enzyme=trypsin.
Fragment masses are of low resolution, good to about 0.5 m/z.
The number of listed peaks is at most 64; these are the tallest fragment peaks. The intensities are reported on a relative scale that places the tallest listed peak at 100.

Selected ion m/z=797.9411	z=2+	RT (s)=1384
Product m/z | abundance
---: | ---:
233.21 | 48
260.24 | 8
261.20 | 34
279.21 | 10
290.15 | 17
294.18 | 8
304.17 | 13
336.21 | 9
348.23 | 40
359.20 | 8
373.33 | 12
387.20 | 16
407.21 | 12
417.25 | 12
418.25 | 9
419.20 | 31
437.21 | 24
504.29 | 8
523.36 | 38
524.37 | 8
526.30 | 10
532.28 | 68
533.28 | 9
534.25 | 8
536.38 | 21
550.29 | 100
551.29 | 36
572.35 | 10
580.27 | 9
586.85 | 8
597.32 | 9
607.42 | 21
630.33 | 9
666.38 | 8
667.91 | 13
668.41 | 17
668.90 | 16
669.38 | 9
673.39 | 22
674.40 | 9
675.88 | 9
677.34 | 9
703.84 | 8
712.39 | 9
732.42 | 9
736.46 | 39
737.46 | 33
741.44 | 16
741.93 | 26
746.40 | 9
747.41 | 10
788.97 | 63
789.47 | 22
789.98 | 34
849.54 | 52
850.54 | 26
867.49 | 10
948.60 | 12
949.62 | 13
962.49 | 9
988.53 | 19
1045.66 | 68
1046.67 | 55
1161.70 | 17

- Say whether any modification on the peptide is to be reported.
  No modification to report.

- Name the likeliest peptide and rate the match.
  IFSSDPVLEAYLIK (99%)

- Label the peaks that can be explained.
  y2 260.24, y3 373.33, y4 536.38, y5 607.42, y6 736.46, y7 849.54, y8 948.60, y9 1045.66, y9²⁺ 523.36, y12²⁺ 667.91, y13²⁺ 741.44, b2 261.20, b3 348.23, b5 550.29, b7 746.40, b9 988.53, b4-H2O 417.25, b5-H2O 532.28, a2 233.21, a4 407.21, precursor-H2O²⁺ 788.97, b5-H2O M+1 533.28, b5 M+1 551.29, y7 M+1 850.54, y9 M+1 1046.67

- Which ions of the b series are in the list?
  b2, b3, b5, b7 and b9.

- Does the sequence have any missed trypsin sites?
  No, none.

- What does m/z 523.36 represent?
  At m/z 523.36: y9²⁺, corresponding to the last 9 residues (PVLEAYLIK), charge 2+.